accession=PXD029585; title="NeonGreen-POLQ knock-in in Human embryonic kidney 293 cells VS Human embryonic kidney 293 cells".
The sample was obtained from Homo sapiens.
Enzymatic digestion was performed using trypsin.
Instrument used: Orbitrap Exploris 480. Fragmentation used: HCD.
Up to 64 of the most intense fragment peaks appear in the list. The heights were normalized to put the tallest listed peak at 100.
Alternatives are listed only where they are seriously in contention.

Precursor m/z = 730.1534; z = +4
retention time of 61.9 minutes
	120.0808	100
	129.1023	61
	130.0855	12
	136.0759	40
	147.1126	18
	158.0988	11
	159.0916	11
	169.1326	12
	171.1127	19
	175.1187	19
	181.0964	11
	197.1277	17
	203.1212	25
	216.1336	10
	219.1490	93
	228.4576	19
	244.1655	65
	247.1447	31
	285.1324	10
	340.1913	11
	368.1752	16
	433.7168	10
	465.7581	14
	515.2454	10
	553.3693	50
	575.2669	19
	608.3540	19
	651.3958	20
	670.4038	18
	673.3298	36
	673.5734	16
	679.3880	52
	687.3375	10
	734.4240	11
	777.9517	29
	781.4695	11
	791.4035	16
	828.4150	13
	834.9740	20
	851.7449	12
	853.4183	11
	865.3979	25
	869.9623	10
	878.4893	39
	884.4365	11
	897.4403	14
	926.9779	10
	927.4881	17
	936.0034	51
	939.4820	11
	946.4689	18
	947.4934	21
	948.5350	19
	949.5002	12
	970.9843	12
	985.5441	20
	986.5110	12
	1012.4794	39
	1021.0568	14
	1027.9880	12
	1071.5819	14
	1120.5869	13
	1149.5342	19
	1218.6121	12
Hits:
* GRPPSIAPTAVDSNSQTLQPITLELRR (high)
Explained intensity: 25%; Bonds covered: 11 of 26; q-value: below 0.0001; Species: Homo sapiens
Peak annotations: {"175.1187": "y(1)", "465.7581": "b(10)-H2O++", "608.3540": "b(6)", "651.3958": "a(7)", "670.4038": "y(11)++", "679.3880": "b(7)", "777.9517": "y(13)++", "834.9740": "y(14)++", "878.4893": "y(15)++", "927.4881": "y(16)-NH3++", "936.0034": "y(16)++", "948.5350": "b(10)", "985.5441": "y(17)++", "1021.0568": "y(18)++", "1071.5819": "y(19)++"}
Another precursor seems to contribute: MVHFLTHYADKIESVHFSDQFSGPK/4 at m/z 730.86, with y(1) 147.1126, y(2) 244.1655, b(3) 368.1752, b(4) 515.2454, y(9) 1012.4794, y(10) 1149.5342